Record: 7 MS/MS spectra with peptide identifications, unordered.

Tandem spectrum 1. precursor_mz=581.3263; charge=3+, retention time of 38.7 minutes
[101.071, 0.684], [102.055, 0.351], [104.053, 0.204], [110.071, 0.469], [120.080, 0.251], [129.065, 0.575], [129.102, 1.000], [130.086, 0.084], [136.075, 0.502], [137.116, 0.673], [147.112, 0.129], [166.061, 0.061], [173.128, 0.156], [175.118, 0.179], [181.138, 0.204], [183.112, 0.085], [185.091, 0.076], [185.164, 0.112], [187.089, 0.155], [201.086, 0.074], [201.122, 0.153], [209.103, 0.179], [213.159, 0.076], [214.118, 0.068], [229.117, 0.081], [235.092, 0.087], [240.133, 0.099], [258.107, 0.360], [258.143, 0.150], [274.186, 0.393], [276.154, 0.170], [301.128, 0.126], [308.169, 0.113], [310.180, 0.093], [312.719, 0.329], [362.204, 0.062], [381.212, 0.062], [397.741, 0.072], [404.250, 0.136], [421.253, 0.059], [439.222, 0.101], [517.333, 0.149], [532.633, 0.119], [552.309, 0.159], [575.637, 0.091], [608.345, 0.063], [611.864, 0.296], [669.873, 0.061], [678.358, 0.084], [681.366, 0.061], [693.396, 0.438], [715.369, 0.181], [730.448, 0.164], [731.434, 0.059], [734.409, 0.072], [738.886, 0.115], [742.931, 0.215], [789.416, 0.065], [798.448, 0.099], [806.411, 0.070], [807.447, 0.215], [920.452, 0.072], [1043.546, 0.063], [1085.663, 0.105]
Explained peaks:
147.112: y1
276.154: y2
404.250: y3
517.333: y4
730.448: y6
1085.663: y9
611.864: y10++
693.396: y11++
742.931: y12++
807.447: y13++
129.065: b2
258.107: b3
129.102: y1-H2O
130.086: y1-NH3
258.143: y2-H2O
798.448: y13-H2O++
789.416: b14-H2O++
101.071: a2
185.164: VI-CO internal
201.086: AE internal
201.122: EV-CO internal
213.159: VI internal
214.118: NV internal
229.117: EV internal
301.128: YH internal
102.055: immonium E
110.071: immonium H
136.075: immonium Y
Possible peptides:
* GAEVYHNLKNVIKEK: good
Molecular formula: C78H128N22O23 | Mass error: +2.8 ppm | Bond coverage: 10 of 14 | Protein: Alpha-enolase (ENO1, P06733) | Measured neutral mass: 1740.957 Da

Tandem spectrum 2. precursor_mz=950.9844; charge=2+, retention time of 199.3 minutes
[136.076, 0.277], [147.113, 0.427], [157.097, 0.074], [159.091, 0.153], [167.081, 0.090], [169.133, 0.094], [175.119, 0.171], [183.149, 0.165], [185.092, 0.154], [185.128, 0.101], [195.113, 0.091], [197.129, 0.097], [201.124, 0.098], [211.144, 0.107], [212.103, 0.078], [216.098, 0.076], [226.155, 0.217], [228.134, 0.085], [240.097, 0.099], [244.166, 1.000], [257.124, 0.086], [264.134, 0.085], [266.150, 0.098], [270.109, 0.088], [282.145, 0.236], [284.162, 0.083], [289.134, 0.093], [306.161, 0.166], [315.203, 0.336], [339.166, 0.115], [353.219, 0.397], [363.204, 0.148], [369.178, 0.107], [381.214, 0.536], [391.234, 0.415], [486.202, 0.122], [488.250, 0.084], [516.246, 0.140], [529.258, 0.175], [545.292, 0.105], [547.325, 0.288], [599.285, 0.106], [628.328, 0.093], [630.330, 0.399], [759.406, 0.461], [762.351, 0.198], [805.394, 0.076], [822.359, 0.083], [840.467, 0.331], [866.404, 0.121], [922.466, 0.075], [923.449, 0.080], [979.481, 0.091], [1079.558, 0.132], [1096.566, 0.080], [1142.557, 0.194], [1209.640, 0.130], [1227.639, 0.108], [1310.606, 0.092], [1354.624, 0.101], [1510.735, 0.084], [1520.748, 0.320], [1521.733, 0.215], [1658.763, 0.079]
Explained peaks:
147.113: y1
244.166: y2
391.234: y3
547.325: y5
759.406: y7
922.466: y8
1310.606: y11
1520.748: y13
195.113: b2
282.145: b3
381.214: b4
866.404: b8
979.481: b9
1142.557: b10
1354.624: b12
1510.735: b14
226.155: y2-H2O
264.134: b3-H2O
363.204: b4-H2O
353.219: a4
157.097: GV internal
167.081: PS-H2O internal
169.133: VP-CO internal
183.149: PI-CO internal
185.092: PS internal
197.129: VP internal
211.144: PI internal
266.150: PSV-H2O internal
270.109: PN[Deamidated]G internal
284.162: PSV internal
369.178: PN[Deamidated]GV internal
486.202: PIC[Carbamidomethyl]D internal
516.246: PN[Deamidated]GVF internal
599.285: PIC[Carbamidomethyl]DL internal
762.351: PIC[Carbamidomethyl]DLY internal
136.076: immonium Y
Possible peptides:
* PPSVPIC[Carbamidomethyl]DLYPN[Deamidated]GVFPK: firm
Molecular formula: C89H133N19O25S | Mass error: +5.3 ppm | Bond coverage: 11 of 16 | Protein: Methionine aminopeptidase 2 (METAP2, P50579) | Measured neutral mass: 1899.954 Da

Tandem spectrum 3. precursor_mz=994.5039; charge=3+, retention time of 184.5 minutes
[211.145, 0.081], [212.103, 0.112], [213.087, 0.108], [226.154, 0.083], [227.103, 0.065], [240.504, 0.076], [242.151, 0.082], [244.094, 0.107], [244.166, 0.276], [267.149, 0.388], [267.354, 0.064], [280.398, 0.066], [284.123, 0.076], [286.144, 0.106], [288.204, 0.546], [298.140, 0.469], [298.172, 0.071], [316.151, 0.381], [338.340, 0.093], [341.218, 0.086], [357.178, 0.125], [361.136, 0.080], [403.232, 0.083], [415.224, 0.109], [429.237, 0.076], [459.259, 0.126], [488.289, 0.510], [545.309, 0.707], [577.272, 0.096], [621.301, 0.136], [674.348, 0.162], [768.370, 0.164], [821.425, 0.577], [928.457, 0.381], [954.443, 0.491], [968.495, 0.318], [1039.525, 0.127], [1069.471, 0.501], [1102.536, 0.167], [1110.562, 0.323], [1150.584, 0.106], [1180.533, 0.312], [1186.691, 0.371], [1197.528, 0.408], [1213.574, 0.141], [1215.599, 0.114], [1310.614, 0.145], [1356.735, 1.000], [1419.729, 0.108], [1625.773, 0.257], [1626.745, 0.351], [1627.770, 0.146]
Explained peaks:
288.204: y2
403.232: y3
621.301: y5
768.370: y6
954.443: y8
1069.471: y9
1197.528: y10
1310.614: y11
1625.773: y14
1356.735: b12
1215.599: b22-H2O++
298.140: DSL-H2O internal
316.151: DSL internal
357.178: LQD internal
429.237: DSLL internal
Possible peptides:
* [Carbamyl]-LTLGGQKC[Carbamidomethyl]SVIRDSLLQDGEFSMDLR: good
Molecular formula: C125H209N37O43S2 | Mass error: +5.1 ppm | Bond coverage: 9 of 25 | Protein: Profilin-1 (PFN1, P07737) | Measured neutral mass: 2980.490 Da

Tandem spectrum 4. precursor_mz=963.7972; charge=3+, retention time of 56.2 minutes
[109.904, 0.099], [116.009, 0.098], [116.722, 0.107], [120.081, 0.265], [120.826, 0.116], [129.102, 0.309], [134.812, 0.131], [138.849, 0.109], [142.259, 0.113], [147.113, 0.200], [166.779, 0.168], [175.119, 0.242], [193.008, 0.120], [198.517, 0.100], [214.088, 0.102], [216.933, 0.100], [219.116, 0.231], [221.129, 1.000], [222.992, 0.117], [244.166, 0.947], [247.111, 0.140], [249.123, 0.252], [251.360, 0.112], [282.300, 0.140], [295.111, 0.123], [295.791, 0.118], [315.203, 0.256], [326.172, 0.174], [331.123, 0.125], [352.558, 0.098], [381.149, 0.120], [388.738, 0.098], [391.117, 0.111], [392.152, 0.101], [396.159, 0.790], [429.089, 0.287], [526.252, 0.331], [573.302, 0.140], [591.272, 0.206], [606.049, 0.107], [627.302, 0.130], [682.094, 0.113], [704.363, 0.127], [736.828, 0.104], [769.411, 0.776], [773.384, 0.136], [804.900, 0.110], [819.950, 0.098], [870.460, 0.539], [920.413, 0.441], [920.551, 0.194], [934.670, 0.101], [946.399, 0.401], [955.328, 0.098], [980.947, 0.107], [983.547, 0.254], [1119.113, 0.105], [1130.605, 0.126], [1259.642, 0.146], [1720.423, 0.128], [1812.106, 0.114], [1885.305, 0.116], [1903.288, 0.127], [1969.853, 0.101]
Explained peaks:
147.113: y1
244.166: y2
315.203: y3
769.411: y7
870.460: y8
983.547: y9
1130.605: y10
1259.642: y11
249.123: b2
396.159: b3
129.102: y1-H2O
221.129: a2
219.116: M[Oxidation]V-CO internal
247.111: M[Oxidation]V internal
295.111: FM[Oxidation] internal
326.172: PVE internal
526.252: PVEEA internal
120.081: immonium F
Possible peptides:
* TFM[Oxidation]VGSYGPRPEEYEFLTPVEEAPK: good
Molecular formula: C132H193N29O42S | Mass error: +4.1 ppm | Bond coverage: 10 of 24 | Protein: Rho GDP-dissociation inhibitor 2 (ARHGDIB, P52566) | Measured neutral mass: 2888.370 Da

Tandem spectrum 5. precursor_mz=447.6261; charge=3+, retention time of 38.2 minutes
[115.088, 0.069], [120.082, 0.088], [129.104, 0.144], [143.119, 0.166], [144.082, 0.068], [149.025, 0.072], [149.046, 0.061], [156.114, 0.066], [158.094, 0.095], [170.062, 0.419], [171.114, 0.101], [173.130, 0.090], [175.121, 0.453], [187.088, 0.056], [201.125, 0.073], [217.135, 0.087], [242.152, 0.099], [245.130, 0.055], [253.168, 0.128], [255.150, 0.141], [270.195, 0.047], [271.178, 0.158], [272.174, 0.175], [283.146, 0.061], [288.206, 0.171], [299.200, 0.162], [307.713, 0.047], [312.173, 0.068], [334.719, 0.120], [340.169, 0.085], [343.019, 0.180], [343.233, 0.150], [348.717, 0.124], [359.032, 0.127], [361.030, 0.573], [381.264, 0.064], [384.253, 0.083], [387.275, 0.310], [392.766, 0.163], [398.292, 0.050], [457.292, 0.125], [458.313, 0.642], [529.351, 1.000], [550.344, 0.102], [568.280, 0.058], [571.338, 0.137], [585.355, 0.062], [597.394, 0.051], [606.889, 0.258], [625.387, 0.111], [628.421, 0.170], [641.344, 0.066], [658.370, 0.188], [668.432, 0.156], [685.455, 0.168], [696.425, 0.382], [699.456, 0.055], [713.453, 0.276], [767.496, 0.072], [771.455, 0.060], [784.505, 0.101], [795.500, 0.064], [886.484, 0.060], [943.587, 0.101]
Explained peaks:
175.121: y1
288.206: y2
387.275: y3
458.313: y4
529.351: y5
628.421: y6
699.456: y7
943.587: y9
550.344: y10++
606.889: y11++
398.292: b3
713.453: b6
158.094: y1-NH3
270.195: y2-H2O
271.178: y2-NH3
381.264: b3-NH3
625.387: b5-NH3
696.425: b6-NH3
348.717: b6-NH3++
795.500: b7-NH3
685.455: a6
143.119: AV-CO internal
171.114: AV internal
217.135: PF-CO internal
242.152: AVA internal
245.130: PF internal
120.082: immonium F
Possible peptides:
* KIRPFAVAAVLR: firm
Molecular formula: C63H109N19O13 | Mass error: +8.4 ppm | Bond coverage: 10 of 11 | Protein: Phenylalanine--tRNA ligase beta subunit (FARSB, Q9NSD9) | Measured neutral mass: 1339.856 Da

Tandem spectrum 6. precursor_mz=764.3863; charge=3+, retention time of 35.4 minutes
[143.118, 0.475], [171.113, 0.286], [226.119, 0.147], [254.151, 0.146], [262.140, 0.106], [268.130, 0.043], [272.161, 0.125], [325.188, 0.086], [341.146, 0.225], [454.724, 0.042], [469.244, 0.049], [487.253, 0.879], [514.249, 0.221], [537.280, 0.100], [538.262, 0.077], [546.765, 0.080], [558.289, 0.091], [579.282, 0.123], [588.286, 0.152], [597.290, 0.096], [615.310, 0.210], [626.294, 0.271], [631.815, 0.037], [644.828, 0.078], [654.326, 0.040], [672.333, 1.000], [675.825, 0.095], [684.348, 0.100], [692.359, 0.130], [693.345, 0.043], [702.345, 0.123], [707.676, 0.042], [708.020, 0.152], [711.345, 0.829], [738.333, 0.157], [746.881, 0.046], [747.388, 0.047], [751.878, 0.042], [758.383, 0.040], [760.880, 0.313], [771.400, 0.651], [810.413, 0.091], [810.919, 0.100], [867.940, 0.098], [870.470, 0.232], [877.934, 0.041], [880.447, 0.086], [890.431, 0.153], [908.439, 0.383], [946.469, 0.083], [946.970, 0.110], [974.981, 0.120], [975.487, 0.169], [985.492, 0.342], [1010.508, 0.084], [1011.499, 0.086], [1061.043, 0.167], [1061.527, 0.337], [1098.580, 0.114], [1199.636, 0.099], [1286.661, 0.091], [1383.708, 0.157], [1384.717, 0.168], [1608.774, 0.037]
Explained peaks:
262.140: y2
487.253: y4
558.289: y5
615.310: y6
672.333: y7
771.400: y8
870.470: y9
985.492: y10
1098.580: y11
1199.636: y12
1286.661: y13
1383.708: y14
692.359: y14++
877.934: y17++
946.469: y18++
974.981: y19++
1010.508: y20++
171.113: b2
272.161: b3
537.280: b6
684.348: b7
908.439: b9
454.724: b9++
546.765: b11++
597.290: b12++
711.345: b14++
760.880: b15++
810.413: b16++
469.244: y4-H2O
654.326: y7-H2O
254.151: b3-H2O
325.188: b4-H2O
890.431: b9-H2O
588.286: b12-H2O++
644.828: b13-H2O++
702.345: b14-H2O++
751.878: b15-H2O++
143.118: a2
880.447: a9
758.383: parent-H2O+++
226.119: PQ internal
341.146: PQD internal
514.249: PSTID internal
810.919: b16++ isotope
946.970: y18++ isotope
975.487: y19++ isotope
1384.717: y14 isotope
Possible peptides:
* AVTAGHFSHPSTIDVVGGAPQDK: firm
Molecular formula: C100H155N29O33 | Mass error: +1.2 ppm | Bond coverage: 18 of 22 | Protein: Integrin alpha-9 (ITGA9, Q13797) | Measured neutral mass: 2290.137 Da

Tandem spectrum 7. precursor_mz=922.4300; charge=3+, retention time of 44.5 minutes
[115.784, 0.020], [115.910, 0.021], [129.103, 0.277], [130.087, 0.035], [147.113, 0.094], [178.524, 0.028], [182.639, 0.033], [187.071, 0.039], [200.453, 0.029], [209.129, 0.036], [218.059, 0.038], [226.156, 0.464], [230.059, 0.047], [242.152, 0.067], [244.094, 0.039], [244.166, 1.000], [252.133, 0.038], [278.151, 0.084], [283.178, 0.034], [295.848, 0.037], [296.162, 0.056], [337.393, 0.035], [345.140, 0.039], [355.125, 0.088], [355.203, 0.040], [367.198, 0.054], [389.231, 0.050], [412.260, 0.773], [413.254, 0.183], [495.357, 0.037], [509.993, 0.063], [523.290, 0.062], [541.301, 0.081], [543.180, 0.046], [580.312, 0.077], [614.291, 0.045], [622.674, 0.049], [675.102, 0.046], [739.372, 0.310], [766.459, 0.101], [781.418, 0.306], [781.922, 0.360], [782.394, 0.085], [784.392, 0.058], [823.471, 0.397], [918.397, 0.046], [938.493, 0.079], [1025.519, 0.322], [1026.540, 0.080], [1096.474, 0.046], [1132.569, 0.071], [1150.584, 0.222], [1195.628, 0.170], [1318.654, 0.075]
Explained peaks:
147.113: y1
244.166: y2
412.260: y4
541.301: y5
766.459: y7
823.471: y8
938.493: y9
1025.519: y10
1195.628: y12
781.418: y16++
129.103: y1-H2O
130.087: y1-NH3
226.156: y2-H2O
523.290: y5-H2O
543.180: b5-NH3
187.071: GE internal
242.152: LQ internal
244.094: GGE internal
278.151: PPT-H2O internal
283.178: GPK internal
296.162: PPT internal
345.140: TGGE internal
367.198: PPTA internal
781.922: y16++ isotope
Possible peptides:
* [Acetyl]-C[Carbamidomethyl]GQATGGELQC[Carbamidomethyl]PPTAGLSDGPKEPAPK: good
Molecular formula: C115H185N33O42S2 | Mass error: -4.1 ppm | Bond coverage: 10 of 26 | Protein: Potassium voltage-gated channel subfamily A member 5 (KCNA5, P22460) | Measured neutral mass: 2764.268 Da

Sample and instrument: The specimen is from Homo sapiens. Fragmentation used: HCD.